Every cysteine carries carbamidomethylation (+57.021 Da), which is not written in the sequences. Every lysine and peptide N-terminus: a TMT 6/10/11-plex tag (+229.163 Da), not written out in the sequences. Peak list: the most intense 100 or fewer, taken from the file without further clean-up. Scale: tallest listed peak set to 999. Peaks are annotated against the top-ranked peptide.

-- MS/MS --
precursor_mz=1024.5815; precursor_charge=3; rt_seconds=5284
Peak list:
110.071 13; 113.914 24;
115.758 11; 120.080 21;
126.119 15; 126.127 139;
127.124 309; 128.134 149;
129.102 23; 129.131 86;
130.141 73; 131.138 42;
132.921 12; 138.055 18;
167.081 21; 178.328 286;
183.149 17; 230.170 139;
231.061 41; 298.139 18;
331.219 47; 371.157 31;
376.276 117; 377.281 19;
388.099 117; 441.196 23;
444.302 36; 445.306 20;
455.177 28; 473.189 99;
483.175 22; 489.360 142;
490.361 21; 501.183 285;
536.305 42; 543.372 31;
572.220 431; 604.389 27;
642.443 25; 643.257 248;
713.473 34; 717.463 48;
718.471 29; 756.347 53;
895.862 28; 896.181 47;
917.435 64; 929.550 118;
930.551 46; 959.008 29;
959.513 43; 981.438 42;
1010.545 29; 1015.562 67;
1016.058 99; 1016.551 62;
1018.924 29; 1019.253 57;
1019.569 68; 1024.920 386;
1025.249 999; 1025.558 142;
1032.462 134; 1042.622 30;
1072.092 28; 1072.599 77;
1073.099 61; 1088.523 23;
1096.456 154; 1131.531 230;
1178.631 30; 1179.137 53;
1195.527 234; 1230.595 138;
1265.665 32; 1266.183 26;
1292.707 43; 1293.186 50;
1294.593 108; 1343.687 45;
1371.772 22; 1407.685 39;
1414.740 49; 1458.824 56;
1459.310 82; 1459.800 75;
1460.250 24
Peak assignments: 126.119 -> reporter; 126.127 -> reporter; 127.124 -> reporter; 128.134 -> reporter; 129.131 -> reporter; 130.141 -> reporter; 131.138 -> reporter; 230.170 -> cleaved tag; 331.219 -> b1; 376.276 -> y1; 377.281 -> y1 M+1; 444.302 -> b2; 445.306 -> b2 M+1; 489.360 -> y2; 490.361 -> y2 M+1; 543.372 -> b3; 604.389 -> y3; 717.463 -> y4; 718.471 -> y4 M+1; 929.550 -> y6; 930.551 -> y6 M+1; 959.008 -> b14^2; 959.513 -> b14^2 M+1; 1015.562 -> b15^2; 1016.058 -> b15^2 M+1; 1016.551 -> b15^2 M+2; 1018.924 -> parent-17^3; 1019.253 -> parent-17^3 M+1; 1042.622 -> y7; 1072.092 -> b16^2
Best candidate: TLVQNNCLTRPNIYLIPDIDLK (90%)
Molecular formula: C132[13C]8H233N33[15N]2O39S
Monoisotopic mass: 3070.7255 Da
Mass error: -0.9 ppm
Share of listed intensity explained: 27%
Cleavages seen: 10 of 21
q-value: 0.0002
Protein: SWI/SNF complex subunit SMARCC1 (SMARCC1, Q92922)
Residues: 158-179
Species: Homo sapiens
Neutral mass: 3070.723 Da
Order taken from the database: Q4-Y14, P17-D18

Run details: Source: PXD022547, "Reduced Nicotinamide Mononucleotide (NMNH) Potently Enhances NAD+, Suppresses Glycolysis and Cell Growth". In terms of species, the sample is from Homo sapiens. Sample details: material: cultured cells. Digestion enzyme: trypsin. Recorded with HCD fragmentation (instrument: Orbitrap Fusion Lumos).